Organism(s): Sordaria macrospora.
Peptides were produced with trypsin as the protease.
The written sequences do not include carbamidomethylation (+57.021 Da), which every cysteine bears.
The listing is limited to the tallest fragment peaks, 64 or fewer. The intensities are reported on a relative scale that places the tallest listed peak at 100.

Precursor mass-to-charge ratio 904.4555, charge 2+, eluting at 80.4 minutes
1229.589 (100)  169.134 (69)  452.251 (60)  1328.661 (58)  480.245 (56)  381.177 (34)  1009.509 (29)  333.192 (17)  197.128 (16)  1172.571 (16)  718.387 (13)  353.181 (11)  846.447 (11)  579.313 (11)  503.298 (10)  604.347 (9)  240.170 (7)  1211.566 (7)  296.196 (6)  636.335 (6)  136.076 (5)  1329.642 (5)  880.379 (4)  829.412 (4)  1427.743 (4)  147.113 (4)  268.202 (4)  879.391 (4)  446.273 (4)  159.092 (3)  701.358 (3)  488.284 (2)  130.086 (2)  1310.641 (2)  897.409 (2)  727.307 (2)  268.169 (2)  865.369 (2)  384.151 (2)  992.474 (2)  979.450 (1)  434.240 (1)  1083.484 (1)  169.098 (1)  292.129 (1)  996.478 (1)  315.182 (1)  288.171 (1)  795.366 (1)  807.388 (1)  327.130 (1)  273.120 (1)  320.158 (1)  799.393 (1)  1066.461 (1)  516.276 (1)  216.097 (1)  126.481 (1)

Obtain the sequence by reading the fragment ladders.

The 2+ precursor at m/z 904.4555 corresponds to a neutral mass of 1806.896 Da.

y series, reading in from the C-terminus, initial value water plus a proton (19.018):
y1 147.113: +128.095 = K
y2 333.192: +186.079 = W
y3 446.273: +113.081 = L/I
y4 503.298: +57.025 = G
y5 604.347: +101.049 = T
y6 718.387: +114.040 = N
y7 846.447: +128.060 = Q
y8 1009.509: +163.062 = Y
y9 1172.571: +163.062 = Y
y10 1229.589: +57.018 = G
y11 1328.661: +99.072 = V
y12 1427.743: +99.082 = V
Final y -> MH+: 380.16 = a gap of unknown composition

In the b series, reading runs from the N-terminus and begins at a proton (1.007):
b? 381.177: +380.170 = a gap of unknown composition
b? 480.245: +99.068 = V
b? 579.313: +99.068 = V
b? 636.335: +57.022 = G
b? 799.393: +163.058 = Y

That gives [380.170]VVGYYQNTGLWK; these steps do not settle the rest. Leu and Ile weigh the same, so both are written L.

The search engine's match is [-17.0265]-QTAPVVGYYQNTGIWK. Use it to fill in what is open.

The gap of 380.170 is [-17.0265]-QTAP, calculated 380.170.
Its calculated mass is 1806.894 Da, and the precursor gives 1806.896.

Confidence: 0.95
Fragment annotation:
130.09: y1-NH3
136.08: immonium Y
147.11: y1
159.09: immonium W
169.10: int(AP)
169.13: int(PV-CO)
197.13: int(PV)
216.10: int(NT)
273.12: int(NTG)
292.13: int(YQ)
296.20: int(PVV)
315.18: y2-H2O
320.16: int(VGY)
333.19: y2
353.18: a4
381.18: b4
446.27: y3
452.25: a5
480.25: b5
503.30: y4
579.31: b6
604.35: y5
636.34: b7
701.36: y6-NH3
718.39: y6
799.39: b8
829.41: y7-NH3
846.45: y7
992.47: y8-NH3
1009.51: y8
1172.57: y9
1229.59: y10
1310.64: y11-H2O
1328.66: y11
1427.74: y12